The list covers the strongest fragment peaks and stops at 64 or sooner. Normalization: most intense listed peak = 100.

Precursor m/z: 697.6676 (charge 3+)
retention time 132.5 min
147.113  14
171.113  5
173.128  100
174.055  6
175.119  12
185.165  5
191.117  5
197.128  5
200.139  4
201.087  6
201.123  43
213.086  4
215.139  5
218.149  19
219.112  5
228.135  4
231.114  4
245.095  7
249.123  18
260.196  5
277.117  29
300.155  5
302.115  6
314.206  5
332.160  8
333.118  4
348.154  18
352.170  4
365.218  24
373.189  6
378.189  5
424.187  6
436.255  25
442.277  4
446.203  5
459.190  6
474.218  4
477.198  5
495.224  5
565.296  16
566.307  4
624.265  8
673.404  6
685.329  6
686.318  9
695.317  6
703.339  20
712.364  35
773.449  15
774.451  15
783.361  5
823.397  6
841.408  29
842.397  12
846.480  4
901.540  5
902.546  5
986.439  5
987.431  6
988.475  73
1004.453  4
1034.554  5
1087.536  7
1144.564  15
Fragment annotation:
- y1 +K, 147.11
- y2 +A, 218.15
- y3 +F, 365.22
- y4 +A, 436.26
- y5 +E, 565.30
- y6 +F, 712.36
- y7 +E, 841.41
- y8 +F, 988.48
- y9 +V, 1087.54
- y10 +G, 1144.56
- b2 +TV, 201.12
- b3 +I, 314.21
- b6 +W(diox)NG, 703.34
- b9 +PM(ox)G, 1004.45
- y2-H2O, 200.14
- y7-H2O, 823.40
- b6-H2O, 685.33
- b6-NH3, 686.32
- b7-NH3, 783.36
- b9-H2O, 986.44
- b9-NH3, 987.43
- a2, 173.13
- int AF-CO, 191.12
- int EA, 201.09
- int AF, 219.11
- int PM(ox), 245.10
- int FE-CO, 249.12
- int FE, 277.12
- int GPM(ox), 302.12
- int IW(diox), 332.16
- int W(diox)N, 333.12
- int FEA, 348.15
- int FEF, 424.19
- int IW(diox)N, 446.20
- int EFEA, 477.20
- int FEAF, 495.22
Assignment: TVIW(diox)NGPM(ox)GVFEFEAFAK
Confidence: 80%
Also possible: TVIW(diox)NGP(ox)MGVFEFEAFAK - 10%
Same sequence; the site is what is uncertain.
Protein: Phosphoglycerate kinase (PANT1444_LOCUS16923, A0A7S0F4H3)
Position in protein: 351-368
Neutral mass: 2089.981 Da

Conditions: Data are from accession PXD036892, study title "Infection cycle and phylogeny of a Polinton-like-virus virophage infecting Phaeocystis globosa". The sample: method: Q Exactive HF. The peptides come from proteins digested with trypsin. Fragmented using HCD.